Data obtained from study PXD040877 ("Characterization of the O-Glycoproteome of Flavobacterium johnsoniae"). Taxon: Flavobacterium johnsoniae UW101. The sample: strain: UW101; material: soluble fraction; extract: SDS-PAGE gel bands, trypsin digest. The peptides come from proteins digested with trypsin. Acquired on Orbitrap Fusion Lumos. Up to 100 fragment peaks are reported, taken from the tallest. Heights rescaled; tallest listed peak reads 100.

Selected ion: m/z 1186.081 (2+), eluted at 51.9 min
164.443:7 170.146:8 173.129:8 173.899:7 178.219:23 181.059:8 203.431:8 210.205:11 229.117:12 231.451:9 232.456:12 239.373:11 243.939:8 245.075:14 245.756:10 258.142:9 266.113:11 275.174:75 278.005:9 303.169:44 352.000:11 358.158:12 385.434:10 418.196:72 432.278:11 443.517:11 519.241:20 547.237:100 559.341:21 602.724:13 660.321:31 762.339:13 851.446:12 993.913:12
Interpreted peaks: y5 at 559.34, y7 at 851.45, b2 at 303.17, b3 at 418.20, b4 at 547.24, b5 at 660.32, y2-H2O at 258.14, a2 at 275.17, a4 at 519.24, int. LD at 229.12, int. DE at 245.08, int. LDE at 358.16
Peptide: (+26.02)-YLDEIYLNNQEVYEALVEK
ID confidence: 40%
Neutral mass: 2370.147 Da